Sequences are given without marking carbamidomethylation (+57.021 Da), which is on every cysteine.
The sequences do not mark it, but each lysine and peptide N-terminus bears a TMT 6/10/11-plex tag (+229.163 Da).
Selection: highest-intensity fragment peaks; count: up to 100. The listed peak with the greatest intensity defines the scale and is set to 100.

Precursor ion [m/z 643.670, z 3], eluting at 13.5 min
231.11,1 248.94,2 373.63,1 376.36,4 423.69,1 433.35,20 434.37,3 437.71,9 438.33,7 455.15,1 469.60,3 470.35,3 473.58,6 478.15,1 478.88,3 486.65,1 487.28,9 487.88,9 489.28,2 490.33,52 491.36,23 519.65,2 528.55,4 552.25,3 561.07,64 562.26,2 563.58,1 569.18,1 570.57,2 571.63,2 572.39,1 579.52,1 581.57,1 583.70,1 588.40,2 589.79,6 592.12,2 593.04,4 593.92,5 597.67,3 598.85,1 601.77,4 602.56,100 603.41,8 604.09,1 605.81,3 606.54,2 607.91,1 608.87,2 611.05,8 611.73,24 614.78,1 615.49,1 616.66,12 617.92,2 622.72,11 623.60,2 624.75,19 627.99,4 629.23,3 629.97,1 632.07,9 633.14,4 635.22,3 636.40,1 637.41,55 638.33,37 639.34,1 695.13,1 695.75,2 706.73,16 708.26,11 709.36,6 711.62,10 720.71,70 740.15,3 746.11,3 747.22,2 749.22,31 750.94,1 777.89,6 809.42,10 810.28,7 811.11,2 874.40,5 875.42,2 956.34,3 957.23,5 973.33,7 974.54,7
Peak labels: 376.36 is y1, 433.35 is y2, 490.33 is y3, 637.41 is y4, 809.42 is y6, 528.55 is y8^2, 874.40 is b5, 437.71 is b5^2, 487.28 is b6^2, 561.07 is b7^2, 611.73 is b8^2, 720.71 is b10^2, 749.22 is b11^2, 602.56 is b8-H2O^2, 711.62 is b10-H2O^2, 434.37 is y2+i, 491.36 is y3+i, 875.42 is b5+i
Proposed peptide: SHYEQVM(+15.99)TAFGGK (99%)
Mods: oxidation on M7; Molecular formula: C80[13C]8H135N19[15N]2O25S; Calculated mass: 1927.9868 Da; Matched intensity: 62%; Backbone bonds with an ion: 8 of 12; From protein: 2-hydroxyacyl-CoA lyase 1 (Hacl1, Q9QXE0); Residues: 519-531; Species: Mus musculus; Neutral mass: 1927.988 Da; Termini: one end was not made by the enzyme

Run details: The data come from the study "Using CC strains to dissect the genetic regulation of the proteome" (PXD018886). The sample material stems from Mus musculus. The sample: material: liver; strain: Collaborative Cross inbred strains (mixed); mixed: 10 Collaborative Cross mice of both sexes plus pooled reference channel. The protease used was trypsin. The instrument in this experiment was Orbitrap Fusion Lumos; ions were fragmented by CID. Expect fragment mass errors of up to 0.5 m/z.